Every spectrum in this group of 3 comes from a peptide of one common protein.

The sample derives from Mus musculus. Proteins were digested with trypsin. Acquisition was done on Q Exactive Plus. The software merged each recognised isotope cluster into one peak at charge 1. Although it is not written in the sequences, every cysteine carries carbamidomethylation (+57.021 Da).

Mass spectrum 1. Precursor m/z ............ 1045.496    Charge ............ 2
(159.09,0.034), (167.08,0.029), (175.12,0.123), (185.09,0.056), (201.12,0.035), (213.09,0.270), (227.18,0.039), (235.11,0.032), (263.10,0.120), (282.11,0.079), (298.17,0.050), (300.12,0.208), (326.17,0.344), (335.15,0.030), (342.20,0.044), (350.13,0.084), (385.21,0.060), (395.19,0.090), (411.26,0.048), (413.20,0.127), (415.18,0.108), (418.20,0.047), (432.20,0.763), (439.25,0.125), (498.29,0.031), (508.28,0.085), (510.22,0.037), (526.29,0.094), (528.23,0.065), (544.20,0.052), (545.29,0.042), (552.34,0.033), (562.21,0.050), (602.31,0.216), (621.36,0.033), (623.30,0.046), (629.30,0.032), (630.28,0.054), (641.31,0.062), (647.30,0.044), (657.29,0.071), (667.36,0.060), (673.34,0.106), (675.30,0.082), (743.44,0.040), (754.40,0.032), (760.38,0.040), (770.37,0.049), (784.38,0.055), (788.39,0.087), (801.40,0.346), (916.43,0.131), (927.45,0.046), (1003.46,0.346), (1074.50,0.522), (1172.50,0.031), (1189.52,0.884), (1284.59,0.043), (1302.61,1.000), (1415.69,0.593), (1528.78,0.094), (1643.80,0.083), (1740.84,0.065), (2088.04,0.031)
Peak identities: {"167.08": "int SP-H2O", "175.12": "y1+", "185.09": "int SP", "213.09": "int PD", "227.18": "int LL", "235.11": "a2+", "263.10": "b2+", "282.11": "int DSP-H2O", "300.12": "int DSP", "326.17": "int PDL", "335.15": "y2+", "350.13": "b3+", "413.20": "int SPDL", "432.20": "y3+", "439.25": "int PDLL", "544.20": "b5-H2O+", "545.29": "y4+", "552.34": "int PDLLL", "562.21": "b5+", "602.31": "y5+", "647.30": "a6+", "657.29": "b6-H2O+", "667.36": "int PDLLLD", "673.34": "y6+", "675.30": "b6+", "760.38": "a7+", "770.37": "b7-H2O+", "784.38": "y7-NH3+", "788.39": "b7+", "801.40": "y7+", "916.43": "y8+", "1003.46": "y9+", "1074.50": "y10+", "1172.50": "y11-NH3+", "1189.52": "y11+", "1284.59": "y12-H2O+", "1302.61": "y12+", "1415.69": "y13+", "1528.78": "y14+", "1643.80": "y15+", "1740.84": "y16+"}
Interpretation: FDSPDLLLDASDQAGLPCR
Posterior probability: 99%

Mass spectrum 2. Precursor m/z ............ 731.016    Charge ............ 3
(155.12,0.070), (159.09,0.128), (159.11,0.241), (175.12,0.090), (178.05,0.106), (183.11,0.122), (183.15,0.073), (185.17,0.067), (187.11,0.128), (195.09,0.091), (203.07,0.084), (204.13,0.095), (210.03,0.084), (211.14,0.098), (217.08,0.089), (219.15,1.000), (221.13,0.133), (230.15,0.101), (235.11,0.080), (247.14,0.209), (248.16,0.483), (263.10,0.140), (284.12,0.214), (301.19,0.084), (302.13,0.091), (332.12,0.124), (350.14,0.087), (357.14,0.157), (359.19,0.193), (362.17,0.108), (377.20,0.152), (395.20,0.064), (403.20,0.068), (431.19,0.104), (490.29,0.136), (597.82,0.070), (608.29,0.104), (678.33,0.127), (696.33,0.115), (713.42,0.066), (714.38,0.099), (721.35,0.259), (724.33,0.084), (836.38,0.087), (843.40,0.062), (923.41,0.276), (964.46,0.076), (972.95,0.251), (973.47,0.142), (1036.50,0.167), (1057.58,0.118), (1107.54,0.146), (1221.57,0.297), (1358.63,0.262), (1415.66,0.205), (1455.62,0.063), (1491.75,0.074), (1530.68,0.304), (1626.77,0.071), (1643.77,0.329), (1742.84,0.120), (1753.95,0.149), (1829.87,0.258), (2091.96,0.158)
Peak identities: {"159.11": "int SV-CO", "187.11": "int SV", "195.09": "int GH", "203.07": "int DS", "219.15": "a2+", "230.15": "y2-H2O+", "235.11": "int FD-CO", "247.14": "b2+", "248.16": "y2+", "263.10": "int FD", "284.12": "int DSV-H2O", "302.13": "int DSV", "332.12": "int FDS-H2O", "350.14": "int FDS", "359.19": "y3-H2O+", "362.17": "b3+", "377.20": "y3+", "431.19": "b4-H2O+", "490.29": "y4+", "678.33": "b13++", "721.35": "y6+", "836.38": "y7+", "923.41": "y8+", "972.95": "y18++", "1036.50": "y9+", "1221.57": "y11+", "1358.63": "y12+", "1415.66": "y13+", "1530.68": "y14+", "1643.77": "y15+", "1742.84": "y16+", "1829.87": "y17+", "2091.96": "y19+"}
Interpretation: VFDSVLDGHGQLSDCALETK
Posterior probability: 99%

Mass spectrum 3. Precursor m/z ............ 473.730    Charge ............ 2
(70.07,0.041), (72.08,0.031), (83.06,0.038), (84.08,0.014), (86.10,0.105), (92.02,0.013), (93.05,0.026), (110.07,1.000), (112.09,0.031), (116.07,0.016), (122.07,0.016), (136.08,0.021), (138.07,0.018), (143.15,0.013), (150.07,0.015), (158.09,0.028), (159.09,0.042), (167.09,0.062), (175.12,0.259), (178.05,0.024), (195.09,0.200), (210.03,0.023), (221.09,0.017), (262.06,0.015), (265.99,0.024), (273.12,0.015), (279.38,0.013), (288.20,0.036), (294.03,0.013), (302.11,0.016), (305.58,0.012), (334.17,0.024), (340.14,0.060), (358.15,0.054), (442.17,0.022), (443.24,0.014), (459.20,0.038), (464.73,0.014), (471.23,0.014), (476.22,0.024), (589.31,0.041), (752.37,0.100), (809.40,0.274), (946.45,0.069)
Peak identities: {"86.10": "immonium L/I", "110.07": "immonium H", "112.09": "immonium R-NH3", "136.08": "immonium Y", "158.09": "y1-NH3+", "159.09": "immonium W", "167.09": "a2+", "175.12": "y1+", "195.09": "b2+", "221.09": "int GY", "273.12": "y2-NH3+", "302.11": "int WD", "334.17": "int GYI", "340.14": "b3-H2O+", "358.15": "b3+", "459.20": "y3-NH3+", "464.73": "p-H2O++", "476.22": "y3+", "589.31": "y4+", "752.37": "y5+", "809.40": "y6+", "946.45": "p+"}
Interpretation: HGYIWDR
Posterior probability: 99%

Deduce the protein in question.
F-box/WD repeat-containing protein 5 (Fbxw5, Q9QXW2).

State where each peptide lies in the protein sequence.
FDSPDLLLDASDQAGLPCR (260-278), VFDSVLDGHGQLSDCALETK (310-329), HGYIWDR (495-501).

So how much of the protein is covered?
Coverage 8% (46/573 residues).